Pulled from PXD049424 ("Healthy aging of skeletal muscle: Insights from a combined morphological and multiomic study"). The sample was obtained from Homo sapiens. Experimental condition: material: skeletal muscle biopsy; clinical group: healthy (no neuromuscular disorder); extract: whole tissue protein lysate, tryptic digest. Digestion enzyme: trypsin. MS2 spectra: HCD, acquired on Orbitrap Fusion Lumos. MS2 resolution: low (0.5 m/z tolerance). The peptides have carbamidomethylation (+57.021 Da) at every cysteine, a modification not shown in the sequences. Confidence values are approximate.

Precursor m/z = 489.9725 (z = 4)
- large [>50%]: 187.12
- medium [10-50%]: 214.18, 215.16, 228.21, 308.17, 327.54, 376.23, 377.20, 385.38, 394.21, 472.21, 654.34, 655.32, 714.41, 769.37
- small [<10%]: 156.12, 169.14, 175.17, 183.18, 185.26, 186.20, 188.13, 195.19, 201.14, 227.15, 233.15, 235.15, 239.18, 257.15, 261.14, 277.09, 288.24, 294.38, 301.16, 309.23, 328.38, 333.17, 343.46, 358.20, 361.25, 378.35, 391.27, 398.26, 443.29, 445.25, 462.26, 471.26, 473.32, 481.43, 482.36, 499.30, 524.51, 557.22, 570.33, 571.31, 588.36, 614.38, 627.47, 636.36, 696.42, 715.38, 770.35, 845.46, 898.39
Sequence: DVLGHYVGSMEDPYHTH (prob. 99%)
Theoretical neutral mass: 1955.8472 Da
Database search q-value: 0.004
Protein match: Nebulin (NEB, P20929)
Location: 676-692
Species: Homo sapiens
Observed mass: 1955.861 Da
Fragment annotation: a2 (187.12), y5++ (327.54), y5 (654.34), b2 (215.16), y3 (394.21), y5 isotope (655.32), y3-H2O (376.23), y6 (769.37), y6++ or b4 (385.38), y4 (557.22), y2 (257.15), y5-H2O (636.36), y2-H2O (239.18), y1 (156.12), y7 (898.39), y6 isotope (770.35)